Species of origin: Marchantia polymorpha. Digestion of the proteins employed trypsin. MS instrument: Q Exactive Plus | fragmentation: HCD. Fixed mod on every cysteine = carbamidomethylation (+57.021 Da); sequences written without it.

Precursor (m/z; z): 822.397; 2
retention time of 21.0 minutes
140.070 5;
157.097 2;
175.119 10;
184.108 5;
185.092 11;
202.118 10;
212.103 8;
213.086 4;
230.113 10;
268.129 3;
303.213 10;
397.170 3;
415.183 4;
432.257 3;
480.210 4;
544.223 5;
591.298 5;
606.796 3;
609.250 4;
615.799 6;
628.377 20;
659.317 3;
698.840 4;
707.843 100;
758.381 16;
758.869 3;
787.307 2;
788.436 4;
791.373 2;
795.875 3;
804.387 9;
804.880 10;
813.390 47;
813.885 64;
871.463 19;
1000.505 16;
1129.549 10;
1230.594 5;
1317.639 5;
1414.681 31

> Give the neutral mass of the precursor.
Mass (neutral) 1642.779 Da, computed as (m/z − 1.00728) × 2.

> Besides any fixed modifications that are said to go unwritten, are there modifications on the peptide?
No.

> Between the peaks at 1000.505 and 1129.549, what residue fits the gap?
The two peaks differ by 129.044; this matches glutamate (E), residue mass 129.043.

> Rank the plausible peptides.
* QTPSTEEGGEPVEKR, almost certain, 99%

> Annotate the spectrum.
{"175.119": "y1+", "303.213": "y2+", "432.257": "y3+", "628.377": "y5+", "871.463": "y8+", "1000.505": "y9+", "1129.549": "y10+", "1230.594": "y11+", "615.799": "y11++", "659.317": "y12++", "1414.681": "y13+", "707.843": "y13++", "230.113": "b2+", "606.796": "y11-H2O++", "698.840": "y13-H2O++", "212.103": "b2-H2O+", "213.086": "b2-NH3+", "397.170": "b4-NH3+", "202.118": "a2+", "813.390": "precursor-H2O++", "813.885": "precursor-NH3++", "157.097": "internal-PS-CO", "185.092": "internal-PS", "415.183": "internal-PSTE", "544.223": "internal-PSTEE"}